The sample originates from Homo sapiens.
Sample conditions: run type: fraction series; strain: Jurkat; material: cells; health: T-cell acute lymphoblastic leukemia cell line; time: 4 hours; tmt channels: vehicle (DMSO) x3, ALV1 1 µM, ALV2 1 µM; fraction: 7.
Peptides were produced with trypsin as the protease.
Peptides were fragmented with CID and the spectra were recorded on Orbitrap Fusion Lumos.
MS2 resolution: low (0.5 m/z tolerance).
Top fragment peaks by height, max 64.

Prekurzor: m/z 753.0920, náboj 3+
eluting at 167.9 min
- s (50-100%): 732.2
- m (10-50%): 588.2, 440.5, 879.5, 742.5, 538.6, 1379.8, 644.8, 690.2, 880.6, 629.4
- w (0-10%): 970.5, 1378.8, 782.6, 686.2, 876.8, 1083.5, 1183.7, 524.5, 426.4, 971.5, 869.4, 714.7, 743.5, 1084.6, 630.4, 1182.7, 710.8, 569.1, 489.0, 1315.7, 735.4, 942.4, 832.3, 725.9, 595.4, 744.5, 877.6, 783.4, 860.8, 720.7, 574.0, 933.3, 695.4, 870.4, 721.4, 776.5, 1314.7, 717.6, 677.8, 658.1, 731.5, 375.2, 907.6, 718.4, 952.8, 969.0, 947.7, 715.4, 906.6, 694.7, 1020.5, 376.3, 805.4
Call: [TMT6plex]-GTLQIHPVVITSFEIAM[Oxidation]R
Estimated confidence: secure
Modifications: a TMT 6/10/11-plex tag on the N-terminus and oxidation on M17
Precursor mass error: +1.7 ppm
Intensity explained: 47%
Bond coverage: 9 of 17
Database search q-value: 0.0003
From protein: Lymphoid-specific helicase (HELLS, Q9NRZ9)
Position in protein: 321-338
Protein's organism: Homo sapiens
Peak labels: y3-H2O+ 375.2 | b6++ 440.5 | b8++ 538.6 | b9++ 588.2 | b4+ 629.4 | b4+ isotope 630.4 | b10++ 644.8 | b11-H2O++ 686.2 | y12++ 690.2 | b5+ 742.5 | b5+ isotope 743.5 | y6+ 782.6 | y7+ 869.4 | y7+ isotope 870.4 | b14++ 876.8 | b6+ 879.5 | b6+ isotope 880.6 | y8+ 970.5 | y8+ isotope 971.5 | y9+ 1083.5 | y9+ isotope 1084.6 | y10+ 1182.7 | y12+ 1378.8